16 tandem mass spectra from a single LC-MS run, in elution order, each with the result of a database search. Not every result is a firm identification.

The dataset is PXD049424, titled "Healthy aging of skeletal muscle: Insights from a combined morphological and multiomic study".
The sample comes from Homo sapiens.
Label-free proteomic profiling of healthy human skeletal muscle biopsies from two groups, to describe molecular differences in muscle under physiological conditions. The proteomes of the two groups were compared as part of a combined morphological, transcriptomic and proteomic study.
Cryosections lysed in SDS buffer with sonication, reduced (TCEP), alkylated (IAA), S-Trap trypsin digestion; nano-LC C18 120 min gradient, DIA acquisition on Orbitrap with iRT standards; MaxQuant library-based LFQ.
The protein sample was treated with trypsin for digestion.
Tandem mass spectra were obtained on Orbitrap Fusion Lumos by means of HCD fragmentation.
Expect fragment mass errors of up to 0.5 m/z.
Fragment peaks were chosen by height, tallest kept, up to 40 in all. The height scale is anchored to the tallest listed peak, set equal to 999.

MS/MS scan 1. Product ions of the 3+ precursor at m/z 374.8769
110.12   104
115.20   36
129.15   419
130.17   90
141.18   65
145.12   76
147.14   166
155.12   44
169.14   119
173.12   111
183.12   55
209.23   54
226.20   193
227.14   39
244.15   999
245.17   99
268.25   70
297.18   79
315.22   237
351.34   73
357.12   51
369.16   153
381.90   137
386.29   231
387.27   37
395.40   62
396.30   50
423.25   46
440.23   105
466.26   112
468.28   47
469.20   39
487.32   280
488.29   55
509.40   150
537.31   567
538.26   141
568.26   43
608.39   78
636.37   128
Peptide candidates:
1. E(-18.01)EKPAVTAAPK	60%
2. EE(-18.01)KPAVTAAPK	30%
These differ only in where the modification sits.
Peak identities (best match):
ion	m/z
y(1)-H2O	129.15
y(1)	147.14
y(2)-H2O	226.20
y(2)	244.15
y(3)-H2O	297.18
y(3)	315.22
y(4)	386.29
y(4) isotope	387.27
b(9)++	440.23
b(4)	466.26
y(5)	487.32
y(5) isotope	488.29
b(5)	537.31
b(5) isotope	538.26
b(6)	636.37

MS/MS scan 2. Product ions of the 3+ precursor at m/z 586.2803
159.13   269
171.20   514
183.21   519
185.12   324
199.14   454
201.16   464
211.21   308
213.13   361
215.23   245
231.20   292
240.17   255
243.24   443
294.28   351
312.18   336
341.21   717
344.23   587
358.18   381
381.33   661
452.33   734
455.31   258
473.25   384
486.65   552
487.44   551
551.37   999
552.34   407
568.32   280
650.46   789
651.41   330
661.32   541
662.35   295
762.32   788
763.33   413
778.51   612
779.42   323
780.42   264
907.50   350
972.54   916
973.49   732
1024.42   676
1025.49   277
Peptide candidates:
1. ETAETDTTEQVVASFK with an M+1 precursor	99%
Modified residues: none | Elemental formula: C74H118N18O31 | Calculated mass: 1754.8210 Da
Peak identities:
ion	m/z
b(2)-H2O	213.13
b(2)	231.20
y(2)	294.28
y(3)	381.33
y(4)	452.33
y(5)	551.37
y(5) isotope	552.34
y(6)	650.46
y(6) isotope	651.41
y(7)	778.51
y(7) isotope	779.42
y(8)	907.50

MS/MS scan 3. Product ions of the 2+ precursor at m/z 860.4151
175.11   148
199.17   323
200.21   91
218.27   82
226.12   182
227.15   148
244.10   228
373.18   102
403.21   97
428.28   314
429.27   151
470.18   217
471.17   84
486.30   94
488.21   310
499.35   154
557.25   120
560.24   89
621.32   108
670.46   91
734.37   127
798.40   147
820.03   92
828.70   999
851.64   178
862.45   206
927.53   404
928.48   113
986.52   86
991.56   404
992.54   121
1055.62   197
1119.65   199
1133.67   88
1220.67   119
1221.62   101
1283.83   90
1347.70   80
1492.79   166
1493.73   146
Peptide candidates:
1. (+27.99)-SQEDLKEQLAM(+15.99)VER	70%
2. S(+27.99)QEDLKEQLAM(+15.99)VER	10%
3. something else	20%
These differ only in where the modification sits.
Peak identities (best match):
ion	m/z
y(1)	175.11
b(2)-H2O	226.12
b(2)	244.10
b(3)	373.18
y(3)	403.21
b(4)-H2O	470.18
b(4)	488.21
y(9)++	560.24
y(5)	621.32
y(6)	734.37
p-H2O++	851.64
y(7)	862.45
b(8)	986.52
y(8)	991.56
y(8) isotope	992.54
y(9)	1119.65
y(11)	1347.70

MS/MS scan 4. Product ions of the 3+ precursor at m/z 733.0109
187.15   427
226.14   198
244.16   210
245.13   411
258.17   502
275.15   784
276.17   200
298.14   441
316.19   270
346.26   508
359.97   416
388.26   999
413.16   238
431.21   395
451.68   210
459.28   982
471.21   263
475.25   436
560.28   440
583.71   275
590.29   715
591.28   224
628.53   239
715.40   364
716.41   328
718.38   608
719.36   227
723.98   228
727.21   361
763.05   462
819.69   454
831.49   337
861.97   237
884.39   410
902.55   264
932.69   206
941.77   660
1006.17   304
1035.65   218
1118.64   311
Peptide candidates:
1. (+27.99)-GTEDELDKYSEALKDAQEK	80%
2. something else	20%
Peak identities:
ion	m/z
b(2)	187.15
y(2)	276.17
b(3)-H2O	298.14
b(3)	316.19
y(6)++	359.97
b(4)-H2O	413.16
b(4)	431.21
y(8)++	451.68
y(4)	475.25
b(5)	560.28
b(10)++	583.71
y(5)	590.29
y(5) isotope	591.28
y(6)	718.38
y(6) isotope	719.36
p-H2O+++	727.21
y(13)++	763.05
y(14)++	819.69
y(7)	831.49
b(15)++	861.97
y(15)++	884.39
y(8)	902.55
y(16)-H2O++	932.69
y(16)++	941.77
y(17)++	1006.17
y(10)	1118.64

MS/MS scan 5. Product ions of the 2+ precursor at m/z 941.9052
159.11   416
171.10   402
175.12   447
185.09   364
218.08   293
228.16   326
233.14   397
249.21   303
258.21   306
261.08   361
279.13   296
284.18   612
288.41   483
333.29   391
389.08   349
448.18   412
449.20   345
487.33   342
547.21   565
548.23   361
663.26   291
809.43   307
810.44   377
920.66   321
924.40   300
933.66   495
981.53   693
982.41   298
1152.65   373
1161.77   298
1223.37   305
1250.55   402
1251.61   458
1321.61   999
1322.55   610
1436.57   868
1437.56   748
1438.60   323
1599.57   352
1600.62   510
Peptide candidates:
1. LGIYDAD(-18.01)GDGDFDVDDAK	40%
2. LGIYDADGD(-18.01)GDFDVDDAK	40%
3. something else	20%
These differ only in where the modification sits.
Peak identities (best match):
ion	m/z
b(2)	171.10
y(2)	218.08
b(3)	284.18
y(3)	333.29
y(4)	448.18
y(5)	547.21
y(7)	809.43
y(8)	924.40
y(9)	981.53
y(9) isotope	982.41
y(12)	1250.55
y(13)	1321.61
y(13) isotope	1322.55
y(14)	1436.57
y(14) isotope	1437.56
y(15)	1599.57

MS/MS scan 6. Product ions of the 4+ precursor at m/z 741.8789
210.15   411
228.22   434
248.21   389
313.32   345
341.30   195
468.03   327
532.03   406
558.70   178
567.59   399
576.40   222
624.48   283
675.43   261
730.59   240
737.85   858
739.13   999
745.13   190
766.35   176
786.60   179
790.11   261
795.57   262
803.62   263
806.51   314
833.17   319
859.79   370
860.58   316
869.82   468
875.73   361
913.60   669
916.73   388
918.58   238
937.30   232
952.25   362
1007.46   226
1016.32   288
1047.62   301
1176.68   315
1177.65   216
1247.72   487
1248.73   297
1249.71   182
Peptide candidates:
1. (+27.99)-KALQEAHQQALDDLQAEEDKVNTLTK	85%
2. something else	15%
Modified residues: formylation on the N-terminus | Elemental formula: C125H206N36O47 | Calculated mass: 2963.4836 Da
Peak identities:
ion	m/z
b(2)-H2O	210.15
b(2)	228.22
y(2)	248.21
a(3)	313.32
b(3)	341.30
b(8)++	468.03
b(9)++	532.03
b(10)++	567.59
y(5)	576.40
y(6)	675.43
b(13)++	739.13
y(13)++	745.13
y(20)+++	766.35
b(14)-H2O++ or y(7)-NH3	786.60
y(21)+++	790.11
b(14)++	795.57
y(7)	803.62
b(7)	806.51
y(22)+++	833.17
b(15)++ or y(15)++	859.79
y(23)+++	875.73
y(16)++	916.73
y(8)	918.58
y(25)+++	937.30
y(17)++	952.25
y(18)++	1016.32
y(9)	1047.62
y(10)	1176.68
y(10) isotope	1177.65
y(11)	1247.72

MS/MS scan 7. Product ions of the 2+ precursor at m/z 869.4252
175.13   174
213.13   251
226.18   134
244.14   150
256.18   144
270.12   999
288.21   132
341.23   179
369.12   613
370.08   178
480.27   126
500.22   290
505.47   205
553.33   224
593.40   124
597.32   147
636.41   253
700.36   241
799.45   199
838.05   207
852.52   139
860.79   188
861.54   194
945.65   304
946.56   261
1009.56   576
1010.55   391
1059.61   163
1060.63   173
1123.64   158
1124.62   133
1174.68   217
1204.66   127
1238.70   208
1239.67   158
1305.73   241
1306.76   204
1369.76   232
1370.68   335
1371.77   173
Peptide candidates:
1. (+27.99)-SPGVMDNPLVM(+15.99)HQLR	85%
2. something else	15%
Modified residues: formylation on the N-terminus and oxidation on M11 | Elemental formula: C73H120N22O23S2 | Calculated mass: 1736.8338 Da
Peak identities:
ion	m/z
y(1)	175.13
b(2)	213.13
b(3)	270.12
y(2)	288.21
a(4)	341.23
b(4)	369.12
b(4) isotope	370.08
b(5)	500.22
y(8)++	505.47
y(4)	553.33
b(6)-H2O	597.32
y(5)	700.36
y(6)	799.45
y(8)	1009.56
y(8) isotope	1010.55
y(9)	1123.64
y(9) isotope	1124.62
y(10)	1238.70
y(10) isotope	1239.67
y(11)	1369.76

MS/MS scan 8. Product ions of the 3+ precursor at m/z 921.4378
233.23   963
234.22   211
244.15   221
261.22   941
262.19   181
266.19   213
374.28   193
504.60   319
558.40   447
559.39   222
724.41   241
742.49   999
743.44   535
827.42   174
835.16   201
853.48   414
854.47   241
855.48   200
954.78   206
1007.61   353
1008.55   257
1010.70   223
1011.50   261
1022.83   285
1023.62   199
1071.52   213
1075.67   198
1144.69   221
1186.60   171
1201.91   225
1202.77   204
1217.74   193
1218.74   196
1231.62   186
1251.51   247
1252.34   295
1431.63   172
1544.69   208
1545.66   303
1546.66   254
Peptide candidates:
1. FIVDGWHEMDAENPLHQPSPSLN(+0.98)K	65%
2. FIVDGWHEMDAENPLHQ(+0.98)PSPSLNK	5%
3. FIVDGWHEMDAEN(+0.98)PLHQPSPSLNK	5%
4. something else	25%
These differ only in where the modification sits.
Peak identities (best match):
ion	m/z
a(2)	233.23
y(2)-H2O	244.15
b(2)	261.22
b(9)++	558.40
a(7)	827.42
y(22)+++	835.16
y(8)-H2O	853.48
y(8)-H2O isotope	854.47
y(17)++	954.78
b(17)++	1010.70
y(18)++	1022.83
y(20)++	1144.69
y(11)	1218.74
b(22)++ or y(22)++	1251.51
b(13)	1544.69

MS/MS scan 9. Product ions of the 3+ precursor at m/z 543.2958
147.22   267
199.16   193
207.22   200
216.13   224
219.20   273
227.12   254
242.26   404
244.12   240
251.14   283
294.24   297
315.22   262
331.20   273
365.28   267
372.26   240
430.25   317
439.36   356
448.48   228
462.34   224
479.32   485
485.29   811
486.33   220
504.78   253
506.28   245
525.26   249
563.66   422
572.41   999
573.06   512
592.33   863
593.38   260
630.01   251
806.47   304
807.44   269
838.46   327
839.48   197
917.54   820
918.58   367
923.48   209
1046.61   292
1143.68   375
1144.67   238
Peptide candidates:
1. LKGADPEE(-18.01)TILNAFK	55%
2. LKGADPE(-18.01)ETILNAFK	25%
3. LKGADPEET(-18.01)ILNAFK	10%
These differ only in where the modification sits.
Peak identities (best match):
ion	m/z
y(1)	147.22
b(2)	242.26
y(2)	294.24
y(3)	365.28
b(9)++ or y(4)-NH3	462.34
y(4)	479.32
b(5)	485.29
b(5) isotope	486.33
y(10)++	572.41
y(5)	592.33
y(5) isotope	593.38
y(11)++	630.01
y(7)	806.47
y(8)	917.54
y(8) isotope	918.58
b(9)	923.48
y(9)	1046.61
y(10)	1143.68
y(10) isotope	1144.67

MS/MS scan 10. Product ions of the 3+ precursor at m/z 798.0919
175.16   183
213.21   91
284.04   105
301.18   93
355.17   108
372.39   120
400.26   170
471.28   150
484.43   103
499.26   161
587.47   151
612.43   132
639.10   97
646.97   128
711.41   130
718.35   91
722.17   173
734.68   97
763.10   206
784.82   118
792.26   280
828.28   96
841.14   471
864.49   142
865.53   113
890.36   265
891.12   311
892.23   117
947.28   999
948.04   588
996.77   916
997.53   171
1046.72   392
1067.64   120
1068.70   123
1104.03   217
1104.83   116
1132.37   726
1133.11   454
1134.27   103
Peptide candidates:
1. KGDVVIVLTGWRPGSGFTN(+0.98)TMR	50%
2. KGDVVIVLTGWRPGSGFTNTMR with an M+1 precursor	30%
3. something else	20%
Peak identities (best match):
ion	m/z
y(1)	175.16
b(3)	301.18
b(4)	400.26
y(12)+++ or a(5)	471.28
b(5)	499.26
b(6)	612.43
b(7) or b(13)++	711.41
y(14)++	784.82
p-H2O+++	792.26
y(15)++	841.14
y(16)++	891.12
y(17)++	947.28
y(18)++	996.77
y(19)++	1046.72
y(20)++	1104.03
y(21)++	1132.37

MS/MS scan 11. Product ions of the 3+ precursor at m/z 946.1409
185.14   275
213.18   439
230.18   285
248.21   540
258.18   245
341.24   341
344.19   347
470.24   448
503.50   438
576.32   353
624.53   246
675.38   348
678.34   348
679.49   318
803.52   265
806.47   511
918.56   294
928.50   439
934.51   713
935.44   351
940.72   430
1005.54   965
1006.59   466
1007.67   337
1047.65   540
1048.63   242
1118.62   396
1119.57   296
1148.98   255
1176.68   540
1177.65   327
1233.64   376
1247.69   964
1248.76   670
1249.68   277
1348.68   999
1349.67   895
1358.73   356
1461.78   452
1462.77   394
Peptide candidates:
1. (+27.99)-ALQEAHQQALDDLQAEEDKVNTLTK	70%
2. something else	30%
Peak identities:
ion	m/z
a(2)	185.14
b(2)	213.18
y(2)-H2O	230.18
y(2)	248.21
b(3)	341.24
b(4)	470.24
b(9)++	503.50
y(5)	576.32
y(11)++	624.53
y(6)	675.38
b(6)	678.34
y(7)	803.52
b(7)	806.47
y(8)	918.56
b(8)	934.51
b(8) isotope	935.44
b(9)	1005.54
b(9) isotope	1006.59
y(9)	1047.65
y(9) isotope	1048.63
b(10)	1118.62
b(10) isotope	1119.57
y(20)++	1148.98
y(10)	1176.68
y(10) isotope	1177.65
b(11)	1233.64
y(11)	1247.69
b(12)	1348.68
b(12) isotope	1349.67
b(13)	1461.78
b(13) isotope	1462.77

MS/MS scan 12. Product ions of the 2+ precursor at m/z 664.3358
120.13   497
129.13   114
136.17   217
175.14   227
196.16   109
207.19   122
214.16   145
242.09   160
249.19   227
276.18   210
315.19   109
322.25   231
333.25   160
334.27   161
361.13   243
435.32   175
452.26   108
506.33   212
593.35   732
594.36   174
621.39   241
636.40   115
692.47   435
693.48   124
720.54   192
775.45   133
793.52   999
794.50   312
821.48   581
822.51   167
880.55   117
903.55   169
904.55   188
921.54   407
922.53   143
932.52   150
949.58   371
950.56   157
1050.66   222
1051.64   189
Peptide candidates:
1. (+27.99)-GSSFQTVSALFR	70%
2. GSS(+27.99)FQTVSALFR	10%
3. GS(+27.99)SFQTVSALFR	5%
4. something else	15%
These differ only in where the modification sits.
Peak identities (best match):
ion	m/z
F immonium	120.13
y(1)	175.14
b(3)-H2O	242.09
y(2)	322.25
y(3)	435.32
y(4)	506.33
y(5)	593.35
y(5) isotope	594.36
b(6)	636.40
y(6)	692.47
y(6) isotope	693.48
y(7)-H2O	775.45
y(7)	793.52
y(7) isotope	794.50
y(8)-H2O	903.55
y(8)-NH3	904.55
y(8)	921.54
y(8) isotope	922.53
y(9)-H2O	1050.66

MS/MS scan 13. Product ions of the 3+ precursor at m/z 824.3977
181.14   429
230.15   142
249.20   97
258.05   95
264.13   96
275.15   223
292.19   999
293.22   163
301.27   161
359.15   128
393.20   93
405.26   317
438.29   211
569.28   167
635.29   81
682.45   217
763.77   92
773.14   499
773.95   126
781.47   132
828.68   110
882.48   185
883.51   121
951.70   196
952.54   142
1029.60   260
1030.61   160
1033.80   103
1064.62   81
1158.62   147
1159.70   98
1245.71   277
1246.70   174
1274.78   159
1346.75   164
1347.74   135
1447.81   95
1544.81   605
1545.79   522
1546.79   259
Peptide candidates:
1. YQLYTGAEPTTSEFTVLMHGPK with an M+1 precursor	30%
2. something else	70%
Peak identities:
ion	m/z
a(2)	264.13
b(2)-NH3	275.15
b(2)	292.19
y(3)	301.27
b(3)	405.26
y(4)	438.29
y(5)	569.28
y(18)+++	635.29
y(6)	682.45
y(14)++	773.14
y(7)	781.47
y(15)-H2O++	828.68
y(8)	882.48
y(8) isotope	883.51
b(17)++	951.70
y(9)	1029.60
y(9) isotope	1030.61
y(19)++	1033.80
y(10)	1158.62
y(10) isotope	1159.70
y(11)	1245.71
y(11) isotope	1246.70
y(12)	1346.75
y(12) isotope	1347.74
y(13)	1447.81
y(14)	1544.81
y(14) isotope	1545.79

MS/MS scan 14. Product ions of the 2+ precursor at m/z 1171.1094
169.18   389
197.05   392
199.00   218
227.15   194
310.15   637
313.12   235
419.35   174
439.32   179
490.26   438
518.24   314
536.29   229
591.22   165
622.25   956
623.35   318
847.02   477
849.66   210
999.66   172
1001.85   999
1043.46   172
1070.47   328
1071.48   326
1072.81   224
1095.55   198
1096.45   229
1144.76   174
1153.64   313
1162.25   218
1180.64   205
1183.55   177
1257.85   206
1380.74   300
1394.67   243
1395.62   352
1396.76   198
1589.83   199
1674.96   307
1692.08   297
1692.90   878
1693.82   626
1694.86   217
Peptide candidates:
1. EPIPVLPTVHYN(+0.98)MGGIPTNYK	45%
2. EPIPVLPTVHYNMGGIPTNYK with an M+1 precursor	30%
3. something else	25%
The 1 Da shift has two readings: isotope or deamidation.
Peak identities (best match):
ion	m/z
a(2)	199.00
b(2)	227.15
y(2)	310.15
b(4)-H2O	419.35
b(5)-H2O	518.24
b(5)	536.29
y(5)	622.25
y(5) isotope	623.35
y(15)++	847.02
y(18)++	1001.85
y(10)	1095.55
p-H2O++	1162.25
y(12)	1395.62
y(12) isotope	1396.76
b(15)-NH3	1589.83
y(15)	1692.90
y(15) isotope	1693.82

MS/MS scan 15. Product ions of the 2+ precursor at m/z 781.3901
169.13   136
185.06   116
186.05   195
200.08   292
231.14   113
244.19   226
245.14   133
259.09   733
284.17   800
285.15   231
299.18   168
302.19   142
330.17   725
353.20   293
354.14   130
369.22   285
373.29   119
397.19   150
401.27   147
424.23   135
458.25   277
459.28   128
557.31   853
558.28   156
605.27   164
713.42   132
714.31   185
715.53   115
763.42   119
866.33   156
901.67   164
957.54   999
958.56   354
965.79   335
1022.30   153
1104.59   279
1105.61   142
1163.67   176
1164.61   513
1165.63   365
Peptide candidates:
1. (+27.99)-MVAQFPFGVPSEPK	85%
2. something else	15%
Modified residues: formylation on the N-terminus | Elemental formula: C73H108N16O20S | Calculated mass: 1560.7647 Da
Peak identities:
ion	m/z
a(2)	231.14
y(2)	244.19
b(2)	259.09
a(3)	302.19
b(3)	330.17
y(3)	373.29
b(4)	458.25
y(5)	557.31
y(5) isotope	558.28
b(5)	605.27
y(7)	713.42
y(9)	957.54
y(9) isotope	958.56
y(10)	1104.59
y(10) isotope	1105.61

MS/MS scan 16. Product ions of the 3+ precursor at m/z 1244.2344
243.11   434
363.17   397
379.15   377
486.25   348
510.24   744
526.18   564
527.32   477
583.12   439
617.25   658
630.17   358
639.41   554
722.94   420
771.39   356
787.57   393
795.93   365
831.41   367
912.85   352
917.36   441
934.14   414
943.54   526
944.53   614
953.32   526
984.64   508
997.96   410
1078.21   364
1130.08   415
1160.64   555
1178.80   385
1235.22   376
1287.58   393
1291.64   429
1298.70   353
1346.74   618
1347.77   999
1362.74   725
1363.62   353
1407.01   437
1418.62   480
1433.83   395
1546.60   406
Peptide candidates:
1. FMLNGALTIGTM(+15.99)DGANVEMAEEAGEENFFIFGMR with an M+2 precursor	25%
2. FMLNGALTIGTMDGANVEM(+15.99)AEEAGEENFFIFGMR with an M+2 precursor	25%
3. FMLNGALTIGTMDGANVEMAEEAGEENFFIFGM(+15.99)R with an M+2 precursor	5%
4. something else	45%
These differ only in where the modification sits.
Peak identities (best match):
ion	m/z
y(3)	363.17
y(4)	510.24
y(7)	917.36
b(9)-H2O	943.54
y(9)	1160.64
y(11)	1346.74
b(27)++	1407.01
y(13)	1546.60